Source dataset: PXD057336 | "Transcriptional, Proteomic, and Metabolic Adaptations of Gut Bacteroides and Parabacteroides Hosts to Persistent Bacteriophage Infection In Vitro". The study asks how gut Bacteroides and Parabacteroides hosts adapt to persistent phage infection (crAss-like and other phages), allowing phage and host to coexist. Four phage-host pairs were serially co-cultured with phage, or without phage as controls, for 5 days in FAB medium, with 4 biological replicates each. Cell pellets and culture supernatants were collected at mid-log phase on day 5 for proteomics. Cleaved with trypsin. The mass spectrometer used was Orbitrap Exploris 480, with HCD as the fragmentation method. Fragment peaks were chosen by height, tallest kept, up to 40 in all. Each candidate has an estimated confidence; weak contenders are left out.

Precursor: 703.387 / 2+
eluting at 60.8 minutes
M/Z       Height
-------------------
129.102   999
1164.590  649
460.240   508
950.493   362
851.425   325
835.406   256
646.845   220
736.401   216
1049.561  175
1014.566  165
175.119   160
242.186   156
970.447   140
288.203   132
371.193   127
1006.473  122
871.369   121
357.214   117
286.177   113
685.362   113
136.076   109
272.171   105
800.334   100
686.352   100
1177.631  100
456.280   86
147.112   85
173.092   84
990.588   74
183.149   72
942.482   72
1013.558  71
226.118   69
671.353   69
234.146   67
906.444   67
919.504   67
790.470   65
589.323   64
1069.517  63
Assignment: LKDVVN[Deamidated]GYVLER
Estimated probability: 0.98
Other candidates: none in contention
Intensity explained: 40%; Backbone bonds with an ion: 7 of 11; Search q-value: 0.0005; Precursor neutral mass: 1404.759 Da
Peak assignments: Y immonium = 136.076; y1 = 175.119; b2 = 242.186; b3 = 357.214; internal VVN[Deamidated]G = 371.193; b4 = 456.280; y11²⁺ = 646.845; y6 = 736.401; y7 = 851.425; y8 = 950.493; y9 = 1049.561; y10 = 1164.590